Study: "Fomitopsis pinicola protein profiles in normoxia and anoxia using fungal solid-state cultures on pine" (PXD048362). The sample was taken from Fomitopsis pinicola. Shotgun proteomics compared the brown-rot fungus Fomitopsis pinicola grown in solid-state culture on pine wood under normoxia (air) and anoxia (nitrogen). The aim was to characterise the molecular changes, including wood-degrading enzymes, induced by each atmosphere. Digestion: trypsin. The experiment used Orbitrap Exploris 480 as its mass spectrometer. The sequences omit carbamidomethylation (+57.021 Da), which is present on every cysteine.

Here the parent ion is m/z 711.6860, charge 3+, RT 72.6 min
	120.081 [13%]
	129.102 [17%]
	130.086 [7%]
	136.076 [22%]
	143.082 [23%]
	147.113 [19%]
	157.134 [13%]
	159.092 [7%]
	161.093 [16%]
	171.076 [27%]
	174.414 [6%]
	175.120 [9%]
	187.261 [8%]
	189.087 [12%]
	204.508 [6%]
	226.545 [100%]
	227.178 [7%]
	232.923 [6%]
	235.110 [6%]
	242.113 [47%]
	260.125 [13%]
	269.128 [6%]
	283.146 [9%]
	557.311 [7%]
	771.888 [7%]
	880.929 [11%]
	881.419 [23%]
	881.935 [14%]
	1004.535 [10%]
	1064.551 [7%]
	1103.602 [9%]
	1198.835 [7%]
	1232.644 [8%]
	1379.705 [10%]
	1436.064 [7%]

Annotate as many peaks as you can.
147.113 = y1 +K; 1004.535 = y9; 1103.602 = y10 +V; 1232.644 = y11 +E; 1379.705 = y12 +F; 771.888 = y13 2+ +Y; 880.929 = y15 2+ +SM; 189.087 = b2 +ST; 260.125 = b3 +A; 129.102 = y1-H2O; 130.086 = y1-NH3; 171.076 = b2-H2O; 242.113 = b3-H2O; 161.093 = a2; 120.081 = immonium F; 136.076 = immonium Y

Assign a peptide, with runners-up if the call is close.
STAISMYFEVDKEDVSAIK (prob. 0.99)

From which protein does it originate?
Elongation factor 2 (DAEQUDRAFT_15635, A0A165UIW9, Daedalea quercina), residues 72 to 90 (other genes whose proteins hold it: 1).

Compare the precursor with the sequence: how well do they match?
Using the theoretical m/z of 711.6855, one obtains an error of +0.7 ppm.

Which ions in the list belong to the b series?
b2 and b3.